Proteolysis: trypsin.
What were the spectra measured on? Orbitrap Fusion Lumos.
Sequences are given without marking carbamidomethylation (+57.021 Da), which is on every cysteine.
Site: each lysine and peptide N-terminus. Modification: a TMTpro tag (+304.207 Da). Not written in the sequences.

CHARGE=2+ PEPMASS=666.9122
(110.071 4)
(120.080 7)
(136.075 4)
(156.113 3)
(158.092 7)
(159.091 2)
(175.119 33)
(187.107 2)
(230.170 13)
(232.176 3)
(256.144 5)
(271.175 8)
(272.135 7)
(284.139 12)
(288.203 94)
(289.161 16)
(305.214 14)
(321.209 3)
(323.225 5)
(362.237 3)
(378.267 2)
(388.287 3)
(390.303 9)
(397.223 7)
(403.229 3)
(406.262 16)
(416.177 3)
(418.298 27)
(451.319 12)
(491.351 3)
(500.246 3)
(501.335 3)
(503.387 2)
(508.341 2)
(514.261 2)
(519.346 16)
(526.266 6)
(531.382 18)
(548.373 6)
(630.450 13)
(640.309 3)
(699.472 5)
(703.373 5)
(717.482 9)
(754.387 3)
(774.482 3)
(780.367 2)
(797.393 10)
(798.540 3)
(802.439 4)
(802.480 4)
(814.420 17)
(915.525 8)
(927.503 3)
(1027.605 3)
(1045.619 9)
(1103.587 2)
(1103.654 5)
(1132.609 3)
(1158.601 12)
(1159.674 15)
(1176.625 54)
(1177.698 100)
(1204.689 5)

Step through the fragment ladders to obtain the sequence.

Precursor: m/z 666.9122; charge: 2+; neutral mass: 1331.810 Da.

The y ions, taken from the C-terminus, build up from water plus a proton (19.018):
y1 175.119: +156.101 = R
y2 288.203: +113.084 = L/I
y3 403.229: +115.026 = D
y? 703.373: +300.144 = a stretch that the mass alone does not identify
y? 802.439: +99.066 = V
y? 915.525: +113.086 = L/I
Whole peptide (MH+) minus the last y ion: 417.29 = L/I with the terminal +304.21

b ladder, starting at 1.007 for a proton, read from the N-terminus:
b1 418.298: +417.291 = L/I with the terminal +304.21
b2 531.382: +113.084 = L/I
b3 630.450: +99.068 = V
b4 717.482: +87.032 = S
b? 1045.619: +328.137 = a stretch that the mass alone does not identify
Beyond the last b ion, up to the whole peptide (MH+, less water): 269.19 = a gap, perhaps L/I + R

Between the cleavages of b 717.482 and y 403.229, by the precursor mass: 213.11 = a gap, perhaps G + R, or N + V

Together the steps give LLVS{213.11}DLR, with each open stretch written as its mass. L is written for L/I.

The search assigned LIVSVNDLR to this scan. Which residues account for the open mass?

VN accounts for the 213.11 gap (calc. 213.111).
Total: 1331.810 Da calculated, 1331.810 Da from the precursor.

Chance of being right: 0.99
Marked peaks: y1-NH3 158.092; y1 175.119; y2-NH3 271.175; y2 288.203; tag ion 305.214; a1 390.303; y3 403.229; internal SVND 416.177; b1 418.298; y4-NH3 500.246; a2 503.387; b2 531.382; b3 630.450; b4-H2O 699.472; y6 703.373; b4 717.482; b5-H2O 798.540; y7 802.439; y8 915.525; b7-H2O 1027.605; b7 1045.619